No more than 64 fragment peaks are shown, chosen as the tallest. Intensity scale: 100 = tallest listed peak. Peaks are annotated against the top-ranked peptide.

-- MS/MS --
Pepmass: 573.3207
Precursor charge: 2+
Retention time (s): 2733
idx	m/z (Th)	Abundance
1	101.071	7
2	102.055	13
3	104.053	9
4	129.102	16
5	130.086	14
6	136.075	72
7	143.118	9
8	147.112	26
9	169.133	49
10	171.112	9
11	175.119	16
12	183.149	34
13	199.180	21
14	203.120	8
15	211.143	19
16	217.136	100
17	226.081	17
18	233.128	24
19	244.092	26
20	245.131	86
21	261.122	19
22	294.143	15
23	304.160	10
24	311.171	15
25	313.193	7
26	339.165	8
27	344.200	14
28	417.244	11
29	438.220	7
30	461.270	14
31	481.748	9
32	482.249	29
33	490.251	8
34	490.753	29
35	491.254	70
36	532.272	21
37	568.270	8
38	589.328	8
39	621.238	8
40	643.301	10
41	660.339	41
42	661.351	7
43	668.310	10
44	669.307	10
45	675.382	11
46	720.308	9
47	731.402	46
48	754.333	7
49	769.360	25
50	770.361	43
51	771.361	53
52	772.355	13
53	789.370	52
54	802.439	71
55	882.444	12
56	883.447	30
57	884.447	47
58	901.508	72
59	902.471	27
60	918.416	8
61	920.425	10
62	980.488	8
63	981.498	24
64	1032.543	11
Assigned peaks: 147.112: y1 +K | 461.270: y4 +SNL | 589.328: y5 +Q | 731.402: y7 +AA | 802.439: y8 +A | 901.508: y9 +V | 1032.543: y10 +M | 245.131: b2 +IM | 344.200: b3 +V | 129.102: y1-H2O | 130.086: y1-NH3 | 217.136: a2 | 101.071: imm. Q | 104.053: imm. M
Peptide call: IMVAAAQSNLK
Confidence: 99%
Mods: none | Calculated monoisotopic mass: 1144.6274 Da | Error: -0.5 ppm | Protein match: Aldehyde dehydrogenase domain-containing protein (AXG93_3825s1230, A0A176W9A7) | Precursor neutral mass: 1144.627 Da | Stretches of unproven order: S8-L10

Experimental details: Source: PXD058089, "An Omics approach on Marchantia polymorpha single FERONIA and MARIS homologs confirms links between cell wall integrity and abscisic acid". This one is from Marchantia polymorpha. Experimental condition: run type: fraction series; material: thallus with rhizoids; pooled conditions: Tak-1, Tak-2, Mpfer-1, Mpmri-1; extract: strong cation exchange fractionation; fraction: SCX fraction 5. Protease: trypsin. Setup: Q Exactive Plus, HCD.